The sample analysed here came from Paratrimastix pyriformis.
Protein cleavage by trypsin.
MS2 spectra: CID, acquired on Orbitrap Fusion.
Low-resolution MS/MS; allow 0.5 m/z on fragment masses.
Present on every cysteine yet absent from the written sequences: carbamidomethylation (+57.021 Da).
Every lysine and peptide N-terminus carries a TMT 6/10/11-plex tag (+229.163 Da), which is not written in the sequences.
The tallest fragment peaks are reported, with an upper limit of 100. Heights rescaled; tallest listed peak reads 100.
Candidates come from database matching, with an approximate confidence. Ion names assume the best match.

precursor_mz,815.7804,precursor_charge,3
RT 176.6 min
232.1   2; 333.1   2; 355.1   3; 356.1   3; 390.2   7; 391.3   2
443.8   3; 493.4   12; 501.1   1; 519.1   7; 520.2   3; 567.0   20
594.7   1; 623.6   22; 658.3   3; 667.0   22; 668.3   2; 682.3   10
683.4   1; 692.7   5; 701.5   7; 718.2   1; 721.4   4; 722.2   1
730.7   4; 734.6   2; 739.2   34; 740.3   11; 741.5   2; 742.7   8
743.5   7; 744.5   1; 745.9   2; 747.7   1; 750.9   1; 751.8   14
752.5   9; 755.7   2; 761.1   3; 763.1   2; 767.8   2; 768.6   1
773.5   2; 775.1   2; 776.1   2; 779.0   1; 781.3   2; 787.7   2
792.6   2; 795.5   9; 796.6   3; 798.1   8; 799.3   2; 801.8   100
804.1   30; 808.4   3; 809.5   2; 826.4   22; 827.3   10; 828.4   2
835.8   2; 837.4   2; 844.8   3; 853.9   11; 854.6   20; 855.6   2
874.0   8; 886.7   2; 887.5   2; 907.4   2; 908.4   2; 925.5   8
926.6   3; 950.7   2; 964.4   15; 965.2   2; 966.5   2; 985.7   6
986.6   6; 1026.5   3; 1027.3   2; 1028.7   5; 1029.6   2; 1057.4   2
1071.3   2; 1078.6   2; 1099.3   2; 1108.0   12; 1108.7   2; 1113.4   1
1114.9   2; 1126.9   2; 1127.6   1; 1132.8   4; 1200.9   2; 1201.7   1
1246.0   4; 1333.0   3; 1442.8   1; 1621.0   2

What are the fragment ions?
333.1 = y3; 390.2 = y4; 391.3 = y4 isotope; 493.4 = b7++; 519.1 = y5; 520.2 = y5 isotope; 567.0 = b8++; 623.6 = b9++; 667.0 = b10++; 682.3 = y6; 683.4 = y6 isotope; 701.5 = b11-H2O++; 721.4 = y7-H2O; 730.7 = y14++; 739.2 = y7; 740.3 = y7 isotope; 751.8 = b12-H2O++; 761.1 = b12++; 801.8 = b13-H2O++; 808.4 = y8-H2O; 809.5 = y8-H2O isotope; 826.4 = y8; 827.3 = y8 isotope; 837.4 = y16++; 853.9 = b14++; 925.5 = y9; 926.6 = y9 isotope; 964.4 = b16++; 985.7 = b7; 1026.5 = y10; 1028.7 = b17++; 1108.0 = b19++; 1132.8 = b8; 1333.0 = b10

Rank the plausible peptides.
LLGPYLVFLSSTVSGYEGTGR
ID confidence: 99%

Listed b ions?
b7, b8, b9, b10, b12, b14, b16, b17 and b19.

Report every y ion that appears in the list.
y3, y4, y5, y6, y7, y8, y9, y10, y14 and y16.

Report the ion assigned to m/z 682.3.
Ion y6 is the peak at m/z 682.3: the last 6 residues (YEGTGR), charge 1+.